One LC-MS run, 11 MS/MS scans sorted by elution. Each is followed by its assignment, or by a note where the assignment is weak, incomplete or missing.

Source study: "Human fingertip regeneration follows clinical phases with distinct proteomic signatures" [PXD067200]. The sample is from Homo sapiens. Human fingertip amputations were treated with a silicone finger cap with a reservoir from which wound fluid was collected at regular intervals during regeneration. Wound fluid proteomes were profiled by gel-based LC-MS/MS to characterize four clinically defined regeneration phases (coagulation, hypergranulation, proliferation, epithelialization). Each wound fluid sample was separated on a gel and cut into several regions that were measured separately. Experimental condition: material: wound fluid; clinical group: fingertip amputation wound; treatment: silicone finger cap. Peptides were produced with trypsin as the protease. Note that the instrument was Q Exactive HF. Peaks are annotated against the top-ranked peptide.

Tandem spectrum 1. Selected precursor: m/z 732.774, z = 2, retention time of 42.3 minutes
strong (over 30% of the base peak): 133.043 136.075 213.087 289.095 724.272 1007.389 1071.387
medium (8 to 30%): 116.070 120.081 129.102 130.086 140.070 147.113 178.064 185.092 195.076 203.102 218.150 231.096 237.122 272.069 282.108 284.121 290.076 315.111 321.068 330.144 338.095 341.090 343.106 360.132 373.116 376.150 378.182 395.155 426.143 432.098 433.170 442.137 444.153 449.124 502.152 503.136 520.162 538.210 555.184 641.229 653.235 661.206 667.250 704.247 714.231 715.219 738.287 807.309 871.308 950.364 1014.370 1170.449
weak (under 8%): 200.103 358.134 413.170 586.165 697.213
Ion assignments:
- y1, 147.113
- y2, 218.150
- y3, 378.182
- y4, 538.210
- y5, 653.235
- y6, 724.272
- y7, 871.308
- y8, 1014.370
- y9, 1071.387
- b2, 231.096
- y1-H2O, 129.102
- y1-NH3, 130.086
- y7-CH4SO, 807.309
- y8-CH4SO, 950.364
- y9-CH4SO, 1007.389
- y10-CH4SO, 1170.449
- b2-H2O, 213.087
- b3-H2O, 376.150
- b4-H2O, 433.170
- a2, 203.102
- imm C(cam), 133.043
- imm Y, 136.075
Top candidate: ETYGE(me)M(ox)ADC(cam)C(cam)AK 0.90
Mods: methylation on E5, oxidation on M6, carbamidomethylation on C9 and carbamidomethylation on C10
Chemical formula: C57H89N15O24S3
Explained intensity: 49%
Protein match: Albumin (ALB, P02768)
Protein's organism: Homo sapiens
Stretches of unproven order: E1-T2

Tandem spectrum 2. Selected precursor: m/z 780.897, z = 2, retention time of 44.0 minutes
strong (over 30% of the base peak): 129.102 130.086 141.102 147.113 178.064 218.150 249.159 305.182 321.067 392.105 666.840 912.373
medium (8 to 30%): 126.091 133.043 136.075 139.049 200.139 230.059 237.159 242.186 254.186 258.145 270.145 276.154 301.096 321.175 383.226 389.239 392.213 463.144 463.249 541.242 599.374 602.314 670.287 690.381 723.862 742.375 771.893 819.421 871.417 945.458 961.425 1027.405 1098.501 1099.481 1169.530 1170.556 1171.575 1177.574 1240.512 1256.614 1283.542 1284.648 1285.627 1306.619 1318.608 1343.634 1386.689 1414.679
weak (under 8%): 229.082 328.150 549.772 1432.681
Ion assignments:
- y1, 147.113
- y2, 218.150
- y3, 305.182
- y4, 392.213
- y5, 463.249
- y7, 690.381
- y8, 819.421
- y11++, 602.314
- y12++, 666.840
- b6, 742.375
- b7, 871.417
- b9++, 549.772
- b11, 1256.614
- b12, 1343.634
- b13, 1414.679
- y1-H2O, 129.102
- y1-NH3, 130.086
- y2-H2O, 200.139
- a13, 1386.689
- precursor-H2O++, 771.893
- imm K(ac)-NH3, 126.091
Top candidate: LDELRDEGK(ac)ASSAK 0.90
Mods: acetylation on K9
Chemical formula: C64H109N19O26
Explained intensity: 40%
Protein match: Albumin (ALB, P02768)
Protein's organism: Homo sapiens
Stretches of unproven order: L1-D2, L4-D6, G8-K9

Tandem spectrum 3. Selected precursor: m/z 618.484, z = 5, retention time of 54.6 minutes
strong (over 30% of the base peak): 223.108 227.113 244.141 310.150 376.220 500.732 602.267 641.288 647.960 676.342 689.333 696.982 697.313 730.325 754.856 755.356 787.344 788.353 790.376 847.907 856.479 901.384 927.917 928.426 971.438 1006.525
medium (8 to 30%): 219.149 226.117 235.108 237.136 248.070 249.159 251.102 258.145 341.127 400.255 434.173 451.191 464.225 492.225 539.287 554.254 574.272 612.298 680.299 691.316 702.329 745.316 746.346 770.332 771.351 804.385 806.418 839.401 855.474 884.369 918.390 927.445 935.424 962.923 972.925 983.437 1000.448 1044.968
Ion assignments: none made
Top candidate: no reliable match

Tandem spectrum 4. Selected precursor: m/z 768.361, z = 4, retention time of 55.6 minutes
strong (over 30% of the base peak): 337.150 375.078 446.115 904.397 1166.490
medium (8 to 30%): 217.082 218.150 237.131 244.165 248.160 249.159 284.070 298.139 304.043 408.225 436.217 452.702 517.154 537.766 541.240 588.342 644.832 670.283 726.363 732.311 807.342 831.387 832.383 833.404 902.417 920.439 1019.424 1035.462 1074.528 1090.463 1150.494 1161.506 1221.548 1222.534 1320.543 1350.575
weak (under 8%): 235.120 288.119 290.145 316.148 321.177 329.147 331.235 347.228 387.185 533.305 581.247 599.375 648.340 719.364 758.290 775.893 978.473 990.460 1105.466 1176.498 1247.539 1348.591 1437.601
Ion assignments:
- y5, 732.311
- y6, 831.387
- y7, 902.417
- y11, 1348.591
- b5-H2O, 541.240
- y6 isotope, 832.383
Top candidate: DNSKNTLYLQMGSLRAEDMAVYYC(cam)AR as its M+1 isotope 0.50

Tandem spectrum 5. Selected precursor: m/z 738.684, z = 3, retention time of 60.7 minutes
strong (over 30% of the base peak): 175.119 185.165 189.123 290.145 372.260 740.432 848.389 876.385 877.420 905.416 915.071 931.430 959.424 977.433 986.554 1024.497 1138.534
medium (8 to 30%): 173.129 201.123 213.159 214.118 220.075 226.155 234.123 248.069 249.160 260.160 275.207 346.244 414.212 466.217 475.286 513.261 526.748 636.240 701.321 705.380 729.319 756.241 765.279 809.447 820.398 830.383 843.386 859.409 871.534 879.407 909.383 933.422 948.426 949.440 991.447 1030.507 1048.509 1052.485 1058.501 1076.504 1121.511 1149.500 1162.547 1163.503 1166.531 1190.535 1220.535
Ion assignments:
- y2, 275.207
- y3, 346.244
- y4, 475.286
- y6, 705.380
- y7, 820.398
- y8, 877.420
- y9, 1024.497
- y10, 1138.534
- b3, 414.212
- b6, 701.321
- b7, 848.389
- b8, 977.433
- b9, 1076.504
- b10, 1190.535
- y8-H2O, 859.409
- y10-NH3, 1121.511
- b7-H2O, 830.383
- b8-H2O, 959.424
- b9-H2O, 1058.501
- a2, 249.160
- a8, 949.440
- a9, 1048.509
- a10, 1162.547
Top candidate: LYHSEAFT(fo)VNFGDTEEAKK 0.45 or LYHS(fo)EAFTVNFGDTEEAKK 0.30
Same sequence; the site is what is uncertain.

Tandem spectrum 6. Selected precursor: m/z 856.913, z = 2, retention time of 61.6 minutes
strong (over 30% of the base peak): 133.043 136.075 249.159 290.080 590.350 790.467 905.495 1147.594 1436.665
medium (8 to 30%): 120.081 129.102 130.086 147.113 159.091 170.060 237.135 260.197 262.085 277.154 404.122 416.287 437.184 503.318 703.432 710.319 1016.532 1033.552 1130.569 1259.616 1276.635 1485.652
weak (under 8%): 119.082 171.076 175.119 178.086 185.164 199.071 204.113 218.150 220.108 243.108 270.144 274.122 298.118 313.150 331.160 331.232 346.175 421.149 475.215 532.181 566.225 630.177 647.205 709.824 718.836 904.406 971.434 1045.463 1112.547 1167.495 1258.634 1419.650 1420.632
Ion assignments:
- y1, 147.113
- y2, 260.197
- y3, 416.287
- y4, 503.318
- y5, 590.350
- y6, 703.432
- y7, 790.467
- y8, 905.495
- y9, 1033.552
- y10, 1147.594
- y11, 1276.635
- y12, 1436.665
- y12++, 718.836
- b2, 277.154
- b3, 437.184
- b4, 566.225
- y1-H2O, 129.102
- y1-NH3, 130.086
- y9-NH3, 1016.532
- y10-NH3, 1130.569
- y11-H2O, 1258.634
- y11-NH3, 1259.616
- y12-NH3, 1419.650
- y12-NH3++, 710.319
- a2, 249.159
- int NQ, 243.108
- int C(cam)E-CO, 262.085
- int IC(cam), 274.122
- int C(cam)E, 290.080
- int SSK(fo)-H2O, 313.150
- int SSK(fo), 331.160
- int C(cam)EN, 404.122
- int C(cam)ENQ, 532.181
- imm C(cam), 133.043
- imm Y, 136.075
Top candidate: YIC(cam)ENQDSISSK(fo)LK 0.75 or YIC(cam)ENQDSISS(fo)KLK 0.15
Same sequence; the site is what is uncertain.
Protein match: Albumin (ALB, P02768)
Protein's organism: Homo sapiens

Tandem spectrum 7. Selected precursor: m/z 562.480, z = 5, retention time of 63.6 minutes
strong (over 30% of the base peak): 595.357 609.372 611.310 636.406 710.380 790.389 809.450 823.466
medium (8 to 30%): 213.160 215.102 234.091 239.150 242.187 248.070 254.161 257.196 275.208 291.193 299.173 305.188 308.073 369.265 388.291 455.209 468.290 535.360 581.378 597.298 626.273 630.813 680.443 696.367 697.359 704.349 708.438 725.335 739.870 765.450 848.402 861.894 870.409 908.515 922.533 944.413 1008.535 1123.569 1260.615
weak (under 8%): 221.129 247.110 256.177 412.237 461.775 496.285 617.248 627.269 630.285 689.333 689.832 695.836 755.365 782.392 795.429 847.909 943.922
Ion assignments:
- y2, 275.208
- y3, 388.291
- y4, 535.360
- y5, 636.406
- y6, 765.450
- y8, 1008.535
- y9, 1123.569
- y10, 1260.615
- y10++, 630.813
- y11++, 704.349
- y12++, 739.870
- y13++, 790.389
- y14++, 870.409
- y15++, 943.922
- b2, 213.160
- b3, 369.265
- b5, 609.372
- b5++, 305.188
- b6, 708.438
- b7, 823.466
- b7++, 412.237
- b8, 922.533
- b8++, 461.775
- y2-H2O, 257.196
- y11-NH3++, 695.836
- y14-NH3++, 861.894
- a5, 581.378
- a6, 680.443
- int VD, 215.102
- int LK, 242.187
- int VM(ox), 247.110
- int RP, 254.161
- int VR, 256.177
- int M(ox)C(cam), 308.073
- int VRPE(me), 496.285
Top candidate: LVRPE(me)VDVM(ox)C(cam)TAFHDNEETFLKK 0.80 or LVR(me)PEVDVM(ox)C(cam)TAFHDNEETFLKK 0.05
Same sequence; the site is what is uncertain.
Protein match: Albumin (ALB, P02768)
Protein's organism: Homo sapiens

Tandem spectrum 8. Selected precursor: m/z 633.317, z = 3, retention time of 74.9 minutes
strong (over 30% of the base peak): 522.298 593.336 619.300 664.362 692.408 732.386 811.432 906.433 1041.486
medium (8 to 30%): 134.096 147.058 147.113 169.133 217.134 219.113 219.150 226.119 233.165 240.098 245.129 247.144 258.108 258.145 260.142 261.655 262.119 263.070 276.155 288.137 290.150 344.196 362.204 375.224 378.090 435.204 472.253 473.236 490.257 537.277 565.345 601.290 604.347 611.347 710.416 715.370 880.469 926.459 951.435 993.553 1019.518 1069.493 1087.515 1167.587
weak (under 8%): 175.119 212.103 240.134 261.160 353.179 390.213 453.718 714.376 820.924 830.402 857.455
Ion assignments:
- y1, 147.113
- y2, 276.155
- y3, 375.224
- y4, 522.298
- y4++, 261.655
- y5, 593.336
- y6, 664.362
- y7, 811.432
- y8, 926.459
- y9, 1041.486
- y14++, 820.924
- b2, 258.108
- b7, 857.455
- b9, 1087.515
- y2-H2O, 258.145
- b2-H2O, 240.098
- b3-H2O, 353.179
- b9-H2O, 1069.493
- int FAA, 290.150
Top candidate: EQLKAVM(cam)DDFAAFVEK 0.45 or EQLK(cam)AVMDDFAAFVEK 0.30
Same sequence; the site is what is uncertain.

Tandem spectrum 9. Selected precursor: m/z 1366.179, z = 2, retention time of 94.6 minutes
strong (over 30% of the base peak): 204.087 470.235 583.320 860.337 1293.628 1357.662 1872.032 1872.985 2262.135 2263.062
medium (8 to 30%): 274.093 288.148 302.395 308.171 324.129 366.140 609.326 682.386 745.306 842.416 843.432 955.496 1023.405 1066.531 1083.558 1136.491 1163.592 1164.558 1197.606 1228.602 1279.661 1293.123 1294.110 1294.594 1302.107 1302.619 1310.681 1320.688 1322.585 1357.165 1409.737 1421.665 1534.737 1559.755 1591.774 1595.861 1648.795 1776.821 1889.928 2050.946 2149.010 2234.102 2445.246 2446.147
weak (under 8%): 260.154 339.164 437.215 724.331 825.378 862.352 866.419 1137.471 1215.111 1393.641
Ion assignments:
- y3, 470.235
- y4, 583.320
- y5, 682.386
- y6, 842.416
- y7, 955.496
- y8, 1083.558
- y9, 1197.606
- y10, 1310.681
- y11, 1409.737
- y13, 1595.861
- y15, 1872.032
- b2, 288.148
- b6, 745.306
- b7, 860.337
- b8, 1023.405
- b9, 1136.491
- b11, 1322.585
- b12, 1421.665
- b13, 1534.737
- b14, 1648.795
- b15, 1776.821
- b16, 1889.928
- b18, 2149.010
- b19, 2262.135
- b20++, 1228.602
- b21++, 1293.123
- y6-NH3, 825.378
- y8-NH3, 1066.531
- a2, 260.154
- a11, 1294.594
- a19, 2234.102
- precursor-H2O++, 1357.165
- precursor-NH3++, 1357.662
- int LH(cam), 308.171
- int H(cam)E, 324.129
- int LH(cam)E, 437.215
- b21++ isotope, 1293.628
Top candidate: RMPC(cam)AEDYLSVVLNQLC(cam)VLH(cam)EK 0.65 or RMPC(cam)AEDYLSVVLNQLC(cam)VLHE(cam)K 0.05
Same sequence; the site is what is uncertain.

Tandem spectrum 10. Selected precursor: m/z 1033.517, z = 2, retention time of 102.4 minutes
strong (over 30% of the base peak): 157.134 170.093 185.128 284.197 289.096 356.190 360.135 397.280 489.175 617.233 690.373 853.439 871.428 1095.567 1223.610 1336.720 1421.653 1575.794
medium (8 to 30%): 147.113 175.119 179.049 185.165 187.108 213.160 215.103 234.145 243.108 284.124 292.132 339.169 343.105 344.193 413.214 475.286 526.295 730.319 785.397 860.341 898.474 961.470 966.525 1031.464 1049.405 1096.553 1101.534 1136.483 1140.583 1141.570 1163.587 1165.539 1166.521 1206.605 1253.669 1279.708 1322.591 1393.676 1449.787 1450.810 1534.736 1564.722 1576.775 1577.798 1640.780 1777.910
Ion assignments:
- y1, 147.113
- y2, 234.145
- y4, 475.286
- y6, 690.373
- y7, 853.439
- y8, 966.525
- y9, 1095.567
- y10, 1223.610
- y11, 1336.720
- y12, 1449.787
- y15, 1777.910
- b2, 289.096
- b3, 360.135
- b4, 489.175
- b5, 617.233
- b6, 730.319
- y3-H2O, 344.193
- y10-NH3, 1206.605
- b3-NH3, 343.105
Top candidate: (carb)-NMAEQIIQEIYSQIQSK 0.85
Mods: carbamylation on the N-terminus
Chemical formula: C88H144N24O31S
Explained intensity: 36%
Protein match: Transketolase (TKT, P29401)
Protein's organism: Homo sapiens
Stretches of unproven order: N1-M2, S12-Q13, I14-Q15

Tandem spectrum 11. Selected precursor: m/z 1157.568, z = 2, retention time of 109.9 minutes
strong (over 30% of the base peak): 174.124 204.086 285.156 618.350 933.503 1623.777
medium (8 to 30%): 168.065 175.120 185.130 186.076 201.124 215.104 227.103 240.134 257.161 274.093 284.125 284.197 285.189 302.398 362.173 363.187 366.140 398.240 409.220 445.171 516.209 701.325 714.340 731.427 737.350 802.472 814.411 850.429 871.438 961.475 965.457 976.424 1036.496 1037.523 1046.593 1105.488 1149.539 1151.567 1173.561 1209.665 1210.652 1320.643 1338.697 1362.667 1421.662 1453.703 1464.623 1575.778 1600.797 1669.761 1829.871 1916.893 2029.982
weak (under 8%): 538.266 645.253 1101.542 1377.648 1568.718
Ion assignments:
- y5, 618.350
- y6, 731.427
- y7, 802.472
- y8, 933.503
- y9, 1046.593
- y10, 1209.665
- y11, 1338.697
- y12, 1453.703
- y13, 1600.797
- y15, 1829.871
- y16, 1916.893
- y17, 2029.982
- b2, 285.156
- b3, 398.240
- b6, 714.340
- b8, 976.424
- b9, 1105.488
- a2, 257.161
Top candidate: (cam)-VQLSNDFDEYIMAIEQTIK 0.70